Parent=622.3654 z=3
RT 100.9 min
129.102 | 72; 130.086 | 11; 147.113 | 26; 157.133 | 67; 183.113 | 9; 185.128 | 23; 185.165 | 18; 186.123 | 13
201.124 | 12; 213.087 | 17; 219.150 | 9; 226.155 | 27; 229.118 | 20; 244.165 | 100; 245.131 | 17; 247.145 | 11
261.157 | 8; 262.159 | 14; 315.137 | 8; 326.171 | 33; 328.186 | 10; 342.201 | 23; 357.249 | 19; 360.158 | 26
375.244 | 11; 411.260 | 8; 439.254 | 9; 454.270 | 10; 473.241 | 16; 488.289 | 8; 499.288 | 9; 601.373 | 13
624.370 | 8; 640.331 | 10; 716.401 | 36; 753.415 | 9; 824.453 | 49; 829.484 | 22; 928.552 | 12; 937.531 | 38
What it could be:
#1 ALEGKPDLIVLDLMLPK, confident, 99%
Theoretical neutral mass: 1864.0744 Da
Precursor mass error: +0.0 ppm
Matched intensity: 85%
Bonds covered: 11 of 16
Species: Priestia megaterium
Neutral mass: 1864.074 Da
Stretches of unproven order: A1-L2, E3-K5, P6-L8
Fragment annotation: 244.165 -> y2, 129.102 -> y1-H2O, 157.133 -> a2, 824.453 -> b8, 937.531 -> b9, 716.401 -> y6, 326.171 -> int(PDL), 226.155 -> y2-H2O, 360.158 -> int(DLM), 147.113 -> y1, 342.201 -> int(DLI), 185.128 -> b2, 829.484 -> y7, 229.118 -> int(DL), 357.249 -> y3, 213.087 -> int(PD), 245.131 -> int(LM), 473.241 -> int(LDLM), 186.123 -> int(GK), 601.373 -> y5, 201.124 -> int(DL-CO), 928.552 -> y8, 130.086 -> y1-NH3, 328.186 -> int(VLD), 439.254 -> int(PDLI), 499.288 -> b5, 488.289 -> y4

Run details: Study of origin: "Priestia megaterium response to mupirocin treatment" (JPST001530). Organism of origin: Priestia megaterium NBRC 15308 = ATCC 14581. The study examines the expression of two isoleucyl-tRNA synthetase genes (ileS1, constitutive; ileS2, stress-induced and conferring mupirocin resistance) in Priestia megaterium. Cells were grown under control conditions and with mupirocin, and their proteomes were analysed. The sample: strain: NBRC 15308 (ATCC 14581). Digest: trypsin. Spectra from Q Exactive.